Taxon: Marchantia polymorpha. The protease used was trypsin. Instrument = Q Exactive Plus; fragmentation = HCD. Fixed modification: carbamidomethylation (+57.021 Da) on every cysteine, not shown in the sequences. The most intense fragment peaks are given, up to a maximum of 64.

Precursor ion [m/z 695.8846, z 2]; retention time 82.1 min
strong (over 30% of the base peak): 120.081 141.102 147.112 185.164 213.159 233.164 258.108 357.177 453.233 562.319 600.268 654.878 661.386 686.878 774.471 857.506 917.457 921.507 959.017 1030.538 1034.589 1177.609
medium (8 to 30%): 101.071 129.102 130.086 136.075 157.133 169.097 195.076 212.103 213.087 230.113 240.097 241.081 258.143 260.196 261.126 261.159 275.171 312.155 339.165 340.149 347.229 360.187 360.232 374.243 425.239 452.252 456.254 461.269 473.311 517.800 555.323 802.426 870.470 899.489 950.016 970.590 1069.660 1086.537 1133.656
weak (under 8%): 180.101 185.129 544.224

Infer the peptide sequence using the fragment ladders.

Precursor neutral mass is 1389.755 Da (m/z 695.8846, charge state 2+).

With water plus a proton (19.018) as the starting point, the y ladder from the C-terminus reads:
y1 147.112: +128.094 = K
y2 260.196: +113.084 = L/I
y3 347.229: +87.033 = S
y4 461.269: +114.040 = N
y5 562.319: +101.050 = T
y6 661.386: +99.067 = V
y7 774.471: +113.085 = L/I
y8 921.507: +147.036 = M(+15.99)
y9 1034.589: +113.082 = L/I
y10 1133.656: +99.067 = V
Interval from the last y ion to the full peptide (MH+): 257.11 = a gap that fits A + W, or E + Q (order open)

b ladder as read from the N-terminus, with a proton (1.007) as the base:
b2 258.108: +257.101 = a gap that fits A + W, or C(+57.02) + P, or E + Q (order open)
b3 357.177: +99.069 = V

That gives [gap 257.101]VLM[Oxidation]LVTNSLK; these steps do not settle the rest. Mass does not tell L from I, so L stands for either.

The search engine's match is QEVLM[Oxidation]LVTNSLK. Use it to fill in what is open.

257.101: QE, 257.101 by calculation
The whole peptide comes to 1389.754 Da, against 1389.755 measured.

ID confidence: 99%
Labelled peaks:
101.071: a1
129.102: y1-18
130.086: y1-17
147.112: y1
185.164: int(VL-28)
213.159: int(VL)
230.113: a2
240.097: b2-18
241.081: b2-17
258.108: b2
260.196: y2
261.126: int(LM[Oxidation])
339.165: b3-18
340.149: b3-17
347.229: y3
357.177: b3
452.252: b4-18
453.233: b4-17
461.269: y4
517.800: y9^2+
562.319: y5
600.268: b5-17
661.386: y6
686.878: prec-18^2+
774.471: y7
857.506: y8-64
921.507: y8
970.590: y9-64
1034.589: y9
1069.660: y10-64
1133.656: y10
Likely co-fragmented peptide: APPPLPELALSEDTVVHTAK, charge 3, m/z 695.71; its peaks: b2 169.097, y4 456.254, y5 555.323, y8 870.470, y10 1086.537